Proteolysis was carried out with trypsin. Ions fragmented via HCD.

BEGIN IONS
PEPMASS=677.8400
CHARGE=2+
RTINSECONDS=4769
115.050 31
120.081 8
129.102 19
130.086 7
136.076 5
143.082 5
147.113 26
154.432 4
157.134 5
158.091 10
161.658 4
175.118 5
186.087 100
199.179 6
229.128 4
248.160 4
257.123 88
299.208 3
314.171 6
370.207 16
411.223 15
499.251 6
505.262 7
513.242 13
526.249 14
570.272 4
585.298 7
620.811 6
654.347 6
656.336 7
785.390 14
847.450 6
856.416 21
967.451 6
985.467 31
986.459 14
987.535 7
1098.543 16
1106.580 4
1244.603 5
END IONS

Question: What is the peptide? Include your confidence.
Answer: (carb)-AAALEAMKDYTK - very strong, 99%

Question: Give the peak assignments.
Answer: {"186.087": "b2", "257.123": "b3", "985.467": "y8", "115.050": "b1", "147.113": "y1", "856.416": "y7", "129.102": "y1-H2O", "370.207": "b4", "1098.543": "y9", "411.223": "y3", "526.249": "y4", "785.390": "y6", "158.091": "a2", "130.086": "y1-NH3", "585.298": "y10++", "620.811": "y11++", "314.171": "internal ALE", "654.347": "y5", "967.451": "y8-H2O", "499.251": "b5", "143.082": "internal AA", "136.076": "imm. Y", "229.128": "a3", "248.160": "y2"}

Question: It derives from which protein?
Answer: Stress-induced-phosphoprotein 1 (STIP1, P31948), residues 435 to 446.

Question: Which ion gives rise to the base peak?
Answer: m/z 186.087 represents b2, namely the first 2 residues (AA), charge 1+.

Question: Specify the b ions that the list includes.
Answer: b1, b2, b3, b4 and b5.

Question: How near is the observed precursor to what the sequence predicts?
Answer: Referenced to the computed m/z of 677.8372, the error is +4.1 ppm.